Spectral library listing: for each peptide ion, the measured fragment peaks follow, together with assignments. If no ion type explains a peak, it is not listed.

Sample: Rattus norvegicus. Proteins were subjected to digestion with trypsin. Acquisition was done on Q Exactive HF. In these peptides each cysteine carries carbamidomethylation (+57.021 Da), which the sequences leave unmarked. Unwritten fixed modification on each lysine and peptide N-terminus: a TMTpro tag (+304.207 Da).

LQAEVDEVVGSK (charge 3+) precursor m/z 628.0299
157.0972 → 1 int VG
201.0869 → 7 int AE
201.1231 → 1 int EV-CO
215.1025 → 8 int VD
217.0816 → 2 int DE-CO
229.1182 → 1 int EV
245.0767 → 19 int DE
289.1850 → 2 y3-H2O^2+
305.2143 → 5 intact tag
326.1345 → 4 int EVD-H2O
344.1451 → 10 int EVD
390.3033 → 2 a1
415.1825 → 3 int AEVD
418.2984 → 15 b1
451.3198 → 18 y1
538.3516 → 22 y2
546.3569 → 39 b2
577.3627 → 6 y3-H2O
589.3991 → 2 a3
595.3731 → 73 y3
600.3669 → 2 b3-NH3
617.3939 → 43 b3
676.4314 → 3 y4-H2O
694.4417 → 38 y4
718.4420 → 6 a4
729.4087 → 2 b4-NH3
746.4364 → 100 b4
793.5094 → 4 y5
817.5092 → 2 a5
827.4915 → 2 b5-H2O
845.5045 → 33 b5
960.5318 → 35 b6
1061.5792 → 5 a7
1089.5747 → 49 b7
1160.6519 → 1 a8
1188.6418 → 5 b8
Confidence: high

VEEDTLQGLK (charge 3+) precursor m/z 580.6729
186.0871 → 6 int QG
199.0712 → 7 int DT-H2O
217.0816 → 2 int DT
227.0660 → 4 int ED-H2O
242.1497 → 6 int LQ
245.0768 → 2 int ED
299.1710 → 4 int LQG
305.2143 → 14 intact tag
376.2873 → 5 a1
404.2824 → 32 b1
451.3194 → 100 y1
505.3295 → 2 a2
533.3249 → 32 b2
564.4034 → 36 y2
621.4248 → 82 y3
634.3729 → 3 a3
644.3572 → 3 b3-H2O
662.3673 → 29 b3
731.4726 → 20 y4-H2O
732.4571 → 27 y4-NH3
749.4834 → 23 y4
759.3826 → 4 b4-H2O
777.3942 → 96 b4
850.4462 → 12 a5
860.4308 → 69 b5-H2O
878.4413 → 99 b5
963.5309 → 7 a6
973.5150 → 8 b6-H2O
991.5254 → 18 b6
1176.6061 → 7 b8
Confidence: high

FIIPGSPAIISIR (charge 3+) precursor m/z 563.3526
120.0807 → 6 imm(F)
141.1022 → 7 int PA-CO
155.0815 → 21 int PG
157.0971 → 2 int SP-CO
169.0971 → 10 int PA
173.1284 → 1 int IS-CO
175.1189 → 8 y1
185.0920 → 2 int SP
201.1233 → 1 int IS
224.1029 → 3 int PGS-H2O
238.1186 → 5 int SPA-H2O
242.1135 → 15 int PGS
256.1293 → 3 int SPA
271.1765 → 2 y2-NH3
282.1812 → 7 int PAI
288.2029 → 2 y2
305.2144 → 5 intact tag
358.2085 → 2 y3-NH3
369.2132 → 1 int SPAI
375.2350 → 8 y3
395.2655 → 2 int PAII
410.2031 → 3 int PGSPA
424.2878 → 9 a1
452.2827 → 65 b1
471.2925 → 2 y4-NH3
482.2974 → 1 int PAIIS
488.3189 → 17 y4
523.2870 → 2 int PGSPAI
537.3719 → 13 a2
565.3666 → 100 b2
601.4030 → 27 y5
650.4561 → 7 a3
672.4401 → 26 y6
678.4509 → 53 b3
752.4660 → 2 y7-NH3
769.4927 → 73 y7
832.5251 → 4 b5
838.5140 → 5 y8-H2O
856.5245 → 12 y8
891.5617 → 1 a6
895.5352 → 3 y9-H2O
901.5457 → 2 b6-H2O
913.5464 → 34 y9
919.5573 → 3 b6
992.5874 → 10 y10-H2O
1010.5990 → 68 y10
Confidence: high

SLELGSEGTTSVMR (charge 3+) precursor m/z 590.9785
175.1189 → 37 y1
305.2145 → 52 intact tag
306.1594 → 7 y2
392.2468 → 16 b1
492.2601 → 14 y4
505.3311 → 28 b2
593.3092 → 19 y5
606.3788 → 18 a3
634.3734 → 100 b3
694.3558 → 15 y6
733.3643 → 11 y7-H2O
747.4586 → 16 b4
751.3768 → 57 y7
804.4787 → 17 b5
862.4111 → 8 y8-H2O
873.5007 → 10 b6-H2O
880.4187 → 13 y8
967.4524 → 9 y9
1006.4581 → 10 y10-H2O
1024.4678 → 14 y10
Confidence: high

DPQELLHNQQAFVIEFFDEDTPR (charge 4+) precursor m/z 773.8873
110.0713 → 26 imm(H)
120.0808 → 100 imm(F)
175.1190 → 21 y1
305.2146 → 24 intact tag
420.2413 → 23 b1
617.2897 → 13 y5
732.3169 → 25 y6
879.3840 → 31 y7
887.4805 → 13 b5
1000.5690 → 28 b6
1026.4536 → 29 y8
1155.4951 → 23 y9
1251.6635 → 13 b8
1268.5785 → 13 y10
1379.7242 → 30 b9
1507.7832 → 58 b10
1578.8199 → 96 b11
1697.8849 → 21 a12
1725.8879 → 84 b12
1824.9565 → 33 b13
Confidence: high